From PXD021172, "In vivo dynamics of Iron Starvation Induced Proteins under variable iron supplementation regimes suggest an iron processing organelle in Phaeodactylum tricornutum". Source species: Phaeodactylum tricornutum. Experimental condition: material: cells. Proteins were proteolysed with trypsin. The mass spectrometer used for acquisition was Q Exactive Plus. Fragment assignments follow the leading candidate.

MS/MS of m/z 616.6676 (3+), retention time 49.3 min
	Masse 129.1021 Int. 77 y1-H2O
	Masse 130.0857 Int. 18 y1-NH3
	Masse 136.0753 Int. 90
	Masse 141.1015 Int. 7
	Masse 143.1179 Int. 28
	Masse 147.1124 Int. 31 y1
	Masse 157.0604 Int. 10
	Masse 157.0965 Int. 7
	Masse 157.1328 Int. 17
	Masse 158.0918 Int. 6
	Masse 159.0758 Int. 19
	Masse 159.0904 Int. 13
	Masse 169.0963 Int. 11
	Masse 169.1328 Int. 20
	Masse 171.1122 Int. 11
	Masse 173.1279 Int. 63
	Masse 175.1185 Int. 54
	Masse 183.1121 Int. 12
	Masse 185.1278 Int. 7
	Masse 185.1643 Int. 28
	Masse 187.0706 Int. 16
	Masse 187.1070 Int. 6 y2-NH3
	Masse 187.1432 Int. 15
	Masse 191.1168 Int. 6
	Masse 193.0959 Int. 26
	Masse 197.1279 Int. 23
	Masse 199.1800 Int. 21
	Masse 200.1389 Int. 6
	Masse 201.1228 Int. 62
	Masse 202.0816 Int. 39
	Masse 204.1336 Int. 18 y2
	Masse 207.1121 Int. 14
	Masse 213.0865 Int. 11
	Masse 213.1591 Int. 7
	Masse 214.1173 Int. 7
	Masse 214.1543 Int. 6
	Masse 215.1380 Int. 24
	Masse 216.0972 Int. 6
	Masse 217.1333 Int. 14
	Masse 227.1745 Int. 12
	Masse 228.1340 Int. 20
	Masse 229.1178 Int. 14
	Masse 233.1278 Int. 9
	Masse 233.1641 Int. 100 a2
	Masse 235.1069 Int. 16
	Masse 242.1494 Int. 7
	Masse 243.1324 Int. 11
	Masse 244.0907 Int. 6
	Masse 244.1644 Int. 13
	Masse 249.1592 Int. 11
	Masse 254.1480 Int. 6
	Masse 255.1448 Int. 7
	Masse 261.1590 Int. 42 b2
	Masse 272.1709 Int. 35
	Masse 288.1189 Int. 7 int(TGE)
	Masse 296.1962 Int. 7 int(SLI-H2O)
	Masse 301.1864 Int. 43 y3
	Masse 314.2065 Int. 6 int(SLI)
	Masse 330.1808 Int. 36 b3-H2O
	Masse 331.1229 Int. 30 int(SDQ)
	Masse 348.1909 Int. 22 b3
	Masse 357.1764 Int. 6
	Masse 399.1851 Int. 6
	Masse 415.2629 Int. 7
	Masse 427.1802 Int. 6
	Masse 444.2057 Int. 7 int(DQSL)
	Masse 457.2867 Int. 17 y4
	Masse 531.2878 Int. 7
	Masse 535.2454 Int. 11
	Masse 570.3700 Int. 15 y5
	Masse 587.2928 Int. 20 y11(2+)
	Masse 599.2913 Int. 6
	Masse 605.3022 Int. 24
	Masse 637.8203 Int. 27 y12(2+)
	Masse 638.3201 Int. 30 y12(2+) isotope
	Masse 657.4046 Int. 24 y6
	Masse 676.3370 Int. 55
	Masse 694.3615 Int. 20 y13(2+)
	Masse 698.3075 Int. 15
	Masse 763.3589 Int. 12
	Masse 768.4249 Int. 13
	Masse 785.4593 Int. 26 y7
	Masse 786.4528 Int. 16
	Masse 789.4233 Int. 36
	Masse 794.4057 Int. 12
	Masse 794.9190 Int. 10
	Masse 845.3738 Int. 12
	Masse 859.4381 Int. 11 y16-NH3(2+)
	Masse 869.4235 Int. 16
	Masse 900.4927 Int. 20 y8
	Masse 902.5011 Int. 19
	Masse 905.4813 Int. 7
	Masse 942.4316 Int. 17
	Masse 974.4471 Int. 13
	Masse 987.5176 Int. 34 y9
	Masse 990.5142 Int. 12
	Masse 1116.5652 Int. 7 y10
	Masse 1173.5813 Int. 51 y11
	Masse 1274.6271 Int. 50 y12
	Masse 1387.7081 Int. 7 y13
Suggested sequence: LFSLITGESDQSLRPGK
Conf.: secure
Modified residues: none | Calculated monoisotopic mass: 1846.9789 Da | Share of listed intensity explained: 40% | Cleavages seen: 15 of 16 | Protein's organism: Phaeodactylum tricornutum | Stretches of unproven order: L1-F2